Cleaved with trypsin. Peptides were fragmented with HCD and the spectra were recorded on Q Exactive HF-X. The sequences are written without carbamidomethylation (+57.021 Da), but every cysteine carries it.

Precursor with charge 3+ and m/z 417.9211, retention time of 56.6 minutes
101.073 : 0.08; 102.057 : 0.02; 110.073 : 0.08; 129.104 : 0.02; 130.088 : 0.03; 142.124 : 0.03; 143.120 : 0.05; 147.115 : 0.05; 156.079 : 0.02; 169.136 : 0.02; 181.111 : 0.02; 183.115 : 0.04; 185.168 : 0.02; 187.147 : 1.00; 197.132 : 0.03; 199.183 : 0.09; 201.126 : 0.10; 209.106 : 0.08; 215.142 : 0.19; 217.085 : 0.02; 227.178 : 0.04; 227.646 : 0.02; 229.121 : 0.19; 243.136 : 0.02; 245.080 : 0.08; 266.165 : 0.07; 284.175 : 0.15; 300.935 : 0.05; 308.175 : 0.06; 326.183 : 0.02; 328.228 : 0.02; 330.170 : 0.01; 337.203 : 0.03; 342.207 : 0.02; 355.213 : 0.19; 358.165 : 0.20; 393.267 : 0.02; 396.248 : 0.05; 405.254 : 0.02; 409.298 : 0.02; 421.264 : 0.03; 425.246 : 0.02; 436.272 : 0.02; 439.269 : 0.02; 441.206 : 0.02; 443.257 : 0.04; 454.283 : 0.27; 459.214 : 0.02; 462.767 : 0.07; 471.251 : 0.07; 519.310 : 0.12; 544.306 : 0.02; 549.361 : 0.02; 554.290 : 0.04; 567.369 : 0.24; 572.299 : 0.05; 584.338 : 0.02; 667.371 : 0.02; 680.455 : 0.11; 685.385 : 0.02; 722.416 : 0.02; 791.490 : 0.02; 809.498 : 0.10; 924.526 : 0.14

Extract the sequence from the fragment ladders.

From precursor m/z 417.9211 and charge 3+, the neutral mass comes to 1250.741 Da.

For the y series, read from the C-terminus and start from water plus a proton (19.018):
y1 147.115: +128.097 = K
y2 284.175: +137.060 = H
y3 355.213: +71.038 = A
y4 454.283: +99.070 = V
y5 567.369: +113.086 = L/I
y6 680.455: +113.086 = L/I
y7 809.498: +129.043 = E
y8 924.526: +115.028 = D
Mass difference, last y ion to MH+: 327.22 = an open gap

Reading from the N-terminal end, the b series starts at a proton (1.007):
b2 215.142: +214.135 = tentatively L/I + T, order unknown
b3 328.228: +113.086 = L/I
b4 443.257: +115.029 = D
b5 572.299: +129.042 = E
b6 685.385: +113.086 = L/I

Reading, N- to C-terminus: {214.135}LDELLVAHK (unresolved stretches are given as masses). Leu and Ile weigh the same, so both are written L.

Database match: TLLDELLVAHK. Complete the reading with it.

TL accounts for the 214.135 gap (calc. 214.132).
Its calculated mass is 1250.723 Da, and the precursor gives 1250.741.

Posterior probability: 99%
What each peak is:
102.057: imm. E
110.073: imm. H
129.104: y1-H2O
130.088: y1-NH3
147.115: y1
181.111: AH-CO internal
187.147: a2
197.132: b2-H2O
199.183: LL-CO internal
201.126: LD-CO internal
209.106: AH internal
215.142: b2
217.085: DE-CO internal
227.178: LL internal
227.646: y4++
229.121: LD internal
243.136: EL internal
245.080: DE internal
266.165: y2-H2O
284.175: y2
308.175: VAH internal
328.228: b3
337.203: y3-H2O
342.207: LLD internal
355.213: y3
358.165: LDE internal
396.248: y7-H2O++
405.254: y7++
421.264: LVAH internal
425.246: b4-H2O
436.272: y4-H2O
443.257: b4
454.283: y4
462.767: y8++
471.251: LLDE internal
519.310: y9++
544.306: a5
554.290: b5-H2O
567.369: y5
572.299: b5
667.371: b6-H2O
680.455: y6
685.385: b6
791.490: y7-H2O
809.498: y7
924.526: y8